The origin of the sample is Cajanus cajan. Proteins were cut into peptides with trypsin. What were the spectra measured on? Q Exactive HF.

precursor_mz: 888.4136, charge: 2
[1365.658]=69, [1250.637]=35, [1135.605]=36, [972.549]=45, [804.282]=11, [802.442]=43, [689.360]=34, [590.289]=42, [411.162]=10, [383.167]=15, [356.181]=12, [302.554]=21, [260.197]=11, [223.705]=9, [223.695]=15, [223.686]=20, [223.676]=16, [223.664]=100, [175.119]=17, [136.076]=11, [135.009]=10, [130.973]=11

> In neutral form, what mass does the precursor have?
Using (m/z − 1.00728) × 2, the mass is 1774.813 Da.

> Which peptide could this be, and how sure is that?
SEGHDDYGLLVSEQAR
Est. probability: 0.99
Other candidates: none found

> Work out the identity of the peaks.
136.076,immonium Y
175.119,y1
383.167,a4
411.162,b4
590.289,y5
689.360,y6
802.442,y7
804.282,b7
972.549,y9
1135.605,y10
1250.637,y11
1365.658,y12

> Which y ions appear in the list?
y1, y5, y6, y7, y9, y10, y11 and y12.

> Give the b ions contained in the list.
b4 and b7.